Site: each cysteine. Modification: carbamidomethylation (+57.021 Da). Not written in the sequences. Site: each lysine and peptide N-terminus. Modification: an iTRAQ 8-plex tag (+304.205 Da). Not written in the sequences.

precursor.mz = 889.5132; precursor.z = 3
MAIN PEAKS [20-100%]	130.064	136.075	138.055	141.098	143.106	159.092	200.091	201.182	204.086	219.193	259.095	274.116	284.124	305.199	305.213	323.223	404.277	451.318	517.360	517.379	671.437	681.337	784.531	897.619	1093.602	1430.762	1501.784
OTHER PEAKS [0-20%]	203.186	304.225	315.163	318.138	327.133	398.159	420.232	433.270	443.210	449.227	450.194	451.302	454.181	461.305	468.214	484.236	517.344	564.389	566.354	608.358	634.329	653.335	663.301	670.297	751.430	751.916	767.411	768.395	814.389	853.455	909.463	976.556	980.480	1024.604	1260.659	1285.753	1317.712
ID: VLPGLIGGSADLASSN[+0.9840]MTLLK
Est. probability: 25%
Other candidates: VLPGLLGGSADLASSN[+0.9840]MTLLK [25%]
The I/L forms fit the peaks equally well.
Measured neutral mass: 2665.518 Da
Labelled peaks (top candidate): whole tag (305.213); b1 (404.277); y1 (451.318); b2 (517.360); b4 (671.437); b5 (784.531); b6 (897.619); y6 (1024.604); y7-H2O (1093.602)

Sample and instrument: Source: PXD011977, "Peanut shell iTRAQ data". Origin (species): Arachis hypogaea. Conditions of this sample: run type: fraction series; material: shell; extract: high-pH reversed-phase peptide fraction; itraq channels: mixed treatment conditions. Digestion protease: trypsin. Data acquired on TripleTOF 5600.